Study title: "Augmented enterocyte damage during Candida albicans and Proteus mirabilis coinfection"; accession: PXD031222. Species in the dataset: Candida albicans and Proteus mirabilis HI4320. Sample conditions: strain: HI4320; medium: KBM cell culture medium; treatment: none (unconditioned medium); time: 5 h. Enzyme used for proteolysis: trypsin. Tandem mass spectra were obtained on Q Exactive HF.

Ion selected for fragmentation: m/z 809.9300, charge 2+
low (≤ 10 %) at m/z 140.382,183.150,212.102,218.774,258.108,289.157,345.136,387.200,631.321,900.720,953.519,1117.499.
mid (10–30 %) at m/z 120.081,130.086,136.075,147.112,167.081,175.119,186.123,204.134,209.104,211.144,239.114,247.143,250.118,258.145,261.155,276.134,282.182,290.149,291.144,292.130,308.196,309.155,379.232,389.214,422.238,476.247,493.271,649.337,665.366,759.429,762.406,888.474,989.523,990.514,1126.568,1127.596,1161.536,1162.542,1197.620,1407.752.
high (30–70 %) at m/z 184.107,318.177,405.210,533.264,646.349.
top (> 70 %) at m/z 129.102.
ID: NPPLAHTEILGASGGGK
Reliability: very strong, 99%
Lower-ranked matches: none found
Modified residues: none | Formula: C70H115N21O23 | Theoretical neutral mass: 1617.8475 Da | Mass error: -1.2 ppm | Explained intensity: 71% | Cleavages seen: 15 of 16 | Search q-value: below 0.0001 | From protein: Conjugal transfer protein (pilX4, B1VJ47) | Protein positions: 539-555 | Measured neutral mass: 1617.845 Da
Peak identities: 129.102 y1-H2O | 318.177 y4 | 184.107 a2 | 405.210 y5 | 533.264 y7 | 646.349 y8 | 147.112 y1 | 261.155 y3 | 989.523 y11 | 130.086 y1-NH3 | 291.144 b3-H2O | 1126.568 y12 | 476.247 y6 | 1407.752 y15 | 309.155 b3 | 759.429 y9 | 422.238 b4 | 204.134 y2 | 1197.620 y13 | 308.196 int. PPL | 186.123 y2-H2O | 379.232 int. PPLA | 493.271 b5 | 292.130 b3-NH3 | 211.144 int. PL | 888.474 y10 | 209.104 int. AH | 239.114 int. HT | 282.182 int. PLA | 183.150 int. PL-CO | 212.102 b2 | 387.200 y5-H2O